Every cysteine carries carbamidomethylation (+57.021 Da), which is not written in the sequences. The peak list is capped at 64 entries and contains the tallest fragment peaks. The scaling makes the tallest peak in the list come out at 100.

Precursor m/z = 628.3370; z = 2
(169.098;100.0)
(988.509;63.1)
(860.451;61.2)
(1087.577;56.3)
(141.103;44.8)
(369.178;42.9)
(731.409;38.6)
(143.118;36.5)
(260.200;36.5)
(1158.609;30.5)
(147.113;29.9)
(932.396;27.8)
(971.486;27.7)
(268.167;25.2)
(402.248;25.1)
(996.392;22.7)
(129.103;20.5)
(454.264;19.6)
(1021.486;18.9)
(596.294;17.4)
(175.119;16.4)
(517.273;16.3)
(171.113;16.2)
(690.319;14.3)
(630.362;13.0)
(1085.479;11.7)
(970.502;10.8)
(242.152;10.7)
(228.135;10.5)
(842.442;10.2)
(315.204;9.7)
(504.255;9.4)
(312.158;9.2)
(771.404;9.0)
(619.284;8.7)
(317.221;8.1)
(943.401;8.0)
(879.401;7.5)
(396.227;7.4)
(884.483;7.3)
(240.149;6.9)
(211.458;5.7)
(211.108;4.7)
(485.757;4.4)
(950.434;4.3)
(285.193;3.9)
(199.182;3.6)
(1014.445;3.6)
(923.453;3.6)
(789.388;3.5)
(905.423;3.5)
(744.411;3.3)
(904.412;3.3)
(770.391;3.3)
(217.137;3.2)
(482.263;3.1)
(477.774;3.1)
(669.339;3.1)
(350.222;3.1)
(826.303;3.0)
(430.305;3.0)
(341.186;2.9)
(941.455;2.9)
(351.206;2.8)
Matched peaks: 175.119: y1 +R, 402.248: y3 +QV, 517.273: y4 +D, 630.362: y5 +I, 731.409: y6 +T, 860.451: y7 +E, 988.509: y8 +Q, 1087.577: y9 +V, 1158.609: y10 +A, 169.098: b2 +PA, 268.167: b3 +V, 396.227: b4 +Q, 842.442: y7-H2O, 970.502: y8-H2O, 971.486: y8-NH3, 485.757: y8-H2O^2+, 141.103: a2, 143.118: int. AV-CO, 171.113: int. AV, 228.135: int. VQ
Match: PAVQETIDQVR
Posterior probability: 0.99
Calculated mass: 1254.6568 Da; Mass error: +2.1 ppm; Bonds covered: 9 of 10; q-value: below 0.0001; Protein: Fe-S cluster assembly protein SufB (BruAb1_0940, Q57DI0); Protein positions: 2-12; Precursor neutral mass: 1254.659 Da; Stretches of unproven order: Q9-V10

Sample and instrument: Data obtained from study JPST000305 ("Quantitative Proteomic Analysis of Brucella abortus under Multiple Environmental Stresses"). Biological source: Brucella abortus. Sample conditions: strain: 104-M; material: cells. Digested with trypsin. Instrument: Q Exactive.